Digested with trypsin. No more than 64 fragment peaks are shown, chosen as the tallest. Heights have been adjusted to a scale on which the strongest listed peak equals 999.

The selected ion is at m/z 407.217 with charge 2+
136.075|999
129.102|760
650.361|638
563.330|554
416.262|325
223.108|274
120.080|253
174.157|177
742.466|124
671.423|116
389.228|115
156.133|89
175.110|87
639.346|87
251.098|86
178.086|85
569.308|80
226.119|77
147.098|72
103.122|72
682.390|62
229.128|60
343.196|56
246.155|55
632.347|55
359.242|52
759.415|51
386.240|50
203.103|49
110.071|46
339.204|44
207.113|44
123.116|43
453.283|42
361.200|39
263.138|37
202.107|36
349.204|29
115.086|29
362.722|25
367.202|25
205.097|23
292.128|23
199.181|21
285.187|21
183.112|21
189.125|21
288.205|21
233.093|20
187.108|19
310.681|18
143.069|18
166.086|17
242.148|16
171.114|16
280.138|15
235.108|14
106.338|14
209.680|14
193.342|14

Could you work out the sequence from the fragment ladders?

Precursor (2+) at m/z 407.217: neutral mass 812.419 Da.

Beginning at water plus a proton (19.018), read the y ions from the C-terminus:
y2 246.155: +227.137 = perhaps A + R, or L/I + N, or Q + V (order unknown)
y3 359.242: +113.087 = L/I
y4 416.262: +57.020 = G
y5 563.330: +147.068 = F
y6 650.361: +87.031 = S
From: last y ion; to: whole peptide (MH+); difference: 163.07 = Y

These steps get as far as YSFGL[gap 227.137], leaving the gaps open. L is written for L/I.

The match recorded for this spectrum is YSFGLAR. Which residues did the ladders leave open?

227.137 = AR (calculated 227.138)
The whole peptide comes to 812.418 Da, against 812.419 measured.

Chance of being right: 0.99
Ion assignments: immonium F = 120.08; immonium Y = 136.08; internal-GL = 171.11; internal-FG = 205.10; internal-SF-CO = 207.11; a2 = 223.11; y2-NH3 = 229.13; b2-H2O = 233.09; internal-SF = 235.11; internal-GLA = 242.15; y2 = 246.16; b2 = 251.10; internal-SFG = 292.13; y3 = 359.24; y4 = 416.26; y5 = 563.33; y6-H2O = 632.35; y6 = 650.36